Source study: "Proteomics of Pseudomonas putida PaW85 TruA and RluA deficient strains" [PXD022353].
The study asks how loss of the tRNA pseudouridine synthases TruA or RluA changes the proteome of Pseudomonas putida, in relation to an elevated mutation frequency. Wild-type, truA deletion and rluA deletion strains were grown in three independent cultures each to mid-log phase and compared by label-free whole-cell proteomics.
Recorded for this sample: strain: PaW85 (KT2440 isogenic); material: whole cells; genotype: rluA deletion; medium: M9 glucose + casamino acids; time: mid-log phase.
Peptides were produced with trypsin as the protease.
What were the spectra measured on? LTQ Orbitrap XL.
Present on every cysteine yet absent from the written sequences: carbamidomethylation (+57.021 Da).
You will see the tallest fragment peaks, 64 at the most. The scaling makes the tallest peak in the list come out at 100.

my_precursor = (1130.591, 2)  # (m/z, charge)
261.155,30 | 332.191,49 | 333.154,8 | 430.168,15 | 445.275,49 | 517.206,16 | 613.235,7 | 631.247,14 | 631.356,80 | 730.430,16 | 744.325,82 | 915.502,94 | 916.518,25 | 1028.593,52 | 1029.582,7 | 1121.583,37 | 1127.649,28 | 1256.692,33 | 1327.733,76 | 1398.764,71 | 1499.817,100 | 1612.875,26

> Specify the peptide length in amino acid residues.
21 residues in total.

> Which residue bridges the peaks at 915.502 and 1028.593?
Between the peaks lies a gap of 113.091, matching leucine or isoleucine (L/I), for which the residue mass is 113.084.

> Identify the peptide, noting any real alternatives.
QGFNSNLTAAEVIGQVWLANK, probability 0.85; or QGFNSNLTAAEVIGQVWIANK, probability 0.10
These differ only by I and L, which have the same mass.

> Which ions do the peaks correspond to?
[(261.155, "y2"), (332.191, "y3"), (333.154, "b3"), (430.168, "b4-NH3"), (445.275, "y4"), (517.206, "b5-NH3"), (631.247, "b6-NH3"), (631.356, "y5"), (730.430, "y6"), (744.325, "b7-NH3"), (915.502, "y8"), (1028.593, "y9"), (1121.583, "precursor-H2O++"), (1127.649, "y10"), (1256.692, "y11"), (1327.733, "y12"), (1398.764, "y13"), (1499.817, "y14")]

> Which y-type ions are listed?
y2, y3, y4, y5, y6, y8, y9, y10, y11, y12, y13 and y14.

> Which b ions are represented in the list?
b3.